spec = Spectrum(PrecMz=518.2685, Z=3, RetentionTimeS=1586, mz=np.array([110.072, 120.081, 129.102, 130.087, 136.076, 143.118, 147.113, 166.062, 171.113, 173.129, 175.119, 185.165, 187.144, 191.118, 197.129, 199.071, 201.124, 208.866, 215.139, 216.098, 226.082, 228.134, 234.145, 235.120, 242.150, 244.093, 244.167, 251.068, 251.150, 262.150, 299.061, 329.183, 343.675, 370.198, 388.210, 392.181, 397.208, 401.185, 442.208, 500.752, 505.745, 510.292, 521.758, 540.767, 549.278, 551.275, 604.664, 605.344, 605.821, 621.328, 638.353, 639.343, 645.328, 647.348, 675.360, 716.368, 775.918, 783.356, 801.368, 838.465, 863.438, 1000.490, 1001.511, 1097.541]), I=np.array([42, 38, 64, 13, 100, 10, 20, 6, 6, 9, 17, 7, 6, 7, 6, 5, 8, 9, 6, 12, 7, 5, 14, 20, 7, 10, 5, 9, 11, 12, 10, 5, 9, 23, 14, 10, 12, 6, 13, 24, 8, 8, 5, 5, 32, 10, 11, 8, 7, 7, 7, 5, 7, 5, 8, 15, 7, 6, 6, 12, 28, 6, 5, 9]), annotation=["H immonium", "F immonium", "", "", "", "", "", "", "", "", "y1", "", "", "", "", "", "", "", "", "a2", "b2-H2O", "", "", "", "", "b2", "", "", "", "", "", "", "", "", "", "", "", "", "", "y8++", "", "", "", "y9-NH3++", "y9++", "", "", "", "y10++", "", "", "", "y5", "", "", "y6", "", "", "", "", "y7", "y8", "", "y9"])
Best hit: NEVIPHFAQNVER
Reliability: 99%
Elemental formula: C68H105N21O21
Precursor error: +2.8 ppm
Explained intensity: 30%
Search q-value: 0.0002
Neutral mass: 1551.784 Da
Likely interfering peptide: HLHYYSIQLYSK, 3+, precursor 517.94. Ions: y1 147.11, y2 234.15, b2 251.15, b3 388.21, y3 397.21, y4 510.29, b4 551.28, y5 638.35, b6 801.37, y7 838.47

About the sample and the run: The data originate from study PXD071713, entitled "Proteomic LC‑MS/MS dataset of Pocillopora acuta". The sample under study is from Pocillopora acuta. Peptides were generated by digestion with trypsin. Recorded with HCD fragmentation (instrument: Q Exactive HF).